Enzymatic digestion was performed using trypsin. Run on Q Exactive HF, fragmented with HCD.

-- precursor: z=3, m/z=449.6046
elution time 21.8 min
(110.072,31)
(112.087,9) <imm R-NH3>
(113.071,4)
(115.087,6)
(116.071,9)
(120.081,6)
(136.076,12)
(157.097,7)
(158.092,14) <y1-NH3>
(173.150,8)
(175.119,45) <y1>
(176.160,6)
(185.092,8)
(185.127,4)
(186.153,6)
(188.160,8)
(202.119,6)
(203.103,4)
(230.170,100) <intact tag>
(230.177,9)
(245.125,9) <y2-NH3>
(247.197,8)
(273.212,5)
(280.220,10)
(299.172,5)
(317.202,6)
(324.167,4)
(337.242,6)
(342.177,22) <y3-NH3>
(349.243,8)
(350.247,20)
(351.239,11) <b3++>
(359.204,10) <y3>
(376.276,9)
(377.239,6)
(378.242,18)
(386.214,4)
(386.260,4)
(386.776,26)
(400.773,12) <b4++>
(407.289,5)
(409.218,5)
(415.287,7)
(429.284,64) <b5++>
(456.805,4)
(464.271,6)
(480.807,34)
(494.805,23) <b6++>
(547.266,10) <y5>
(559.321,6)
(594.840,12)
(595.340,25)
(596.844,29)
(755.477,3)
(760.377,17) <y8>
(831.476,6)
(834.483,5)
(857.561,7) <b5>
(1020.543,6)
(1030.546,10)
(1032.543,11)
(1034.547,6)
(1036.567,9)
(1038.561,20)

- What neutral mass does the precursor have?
  Taking the proton mass 1.00728 off the m/z and then multiplying by 3 gives 1345.792 Da.

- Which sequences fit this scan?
  [TMT6plex]-K[TMT6plex]GGVGMPSR
Assignment confidence: 99%

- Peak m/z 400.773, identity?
  m/z 400.773 = b4++; the first 4 residues (KGGV), charge 2+.

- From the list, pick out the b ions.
  b3, b4, b5 and b6.

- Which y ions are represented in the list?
  y1, y3, y5 and y8.

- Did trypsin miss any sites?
  The peptide has 1, after K1.